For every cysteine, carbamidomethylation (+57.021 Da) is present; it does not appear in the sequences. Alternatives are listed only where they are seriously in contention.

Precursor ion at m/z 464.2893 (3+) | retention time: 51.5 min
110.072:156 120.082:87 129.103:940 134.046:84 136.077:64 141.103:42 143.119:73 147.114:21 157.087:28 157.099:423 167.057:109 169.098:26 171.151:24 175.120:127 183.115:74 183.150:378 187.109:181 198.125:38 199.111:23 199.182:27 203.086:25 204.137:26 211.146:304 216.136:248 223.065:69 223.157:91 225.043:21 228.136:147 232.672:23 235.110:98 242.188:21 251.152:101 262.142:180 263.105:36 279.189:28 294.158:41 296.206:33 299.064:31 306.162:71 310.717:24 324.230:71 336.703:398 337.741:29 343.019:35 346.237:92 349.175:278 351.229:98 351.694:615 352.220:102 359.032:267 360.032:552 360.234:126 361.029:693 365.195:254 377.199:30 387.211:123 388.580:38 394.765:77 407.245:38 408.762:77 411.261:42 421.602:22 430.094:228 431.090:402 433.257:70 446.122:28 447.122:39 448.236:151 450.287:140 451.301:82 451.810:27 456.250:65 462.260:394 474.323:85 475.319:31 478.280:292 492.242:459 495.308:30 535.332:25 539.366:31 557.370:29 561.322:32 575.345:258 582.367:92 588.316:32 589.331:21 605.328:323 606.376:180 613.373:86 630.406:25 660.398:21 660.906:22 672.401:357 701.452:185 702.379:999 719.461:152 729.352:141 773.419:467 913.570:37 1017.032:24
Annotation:
110.072 immonium H
134.046 y1
228.136 b3
262.142 y2
294.158 internal GVH
324.230 internal LPL
336.703 y6^2
349.175 y3
351.229 b7-18^2
360.234 b7^2
365.195 b4
388.580 y10^3
407.245 internal GVHI
408.762 b8^2
411.261 internal PLLS
421.602 y11^3
450.287 a5
462.260 y4
478.280 b5
575.345 y5
582.367 y10^2
606.376 b6
672.401 y6
701.452 b7-18
719.461 b7
913.570 y8
Assignment: AGVHIKLPLLSKD
How sure: 0.99
PTMs: none
Chemical formula: C64H111N17O17
Precursor mass error: +8.4 ppm
Bond coverage: 11 of 12
Organism: Homo sapiens
Measured neutral mass: 1389.846 Da
Order taken from the database: A1-G2

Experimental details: Species: Homo sapiens. The spectra were recorded with HCD fragmentation.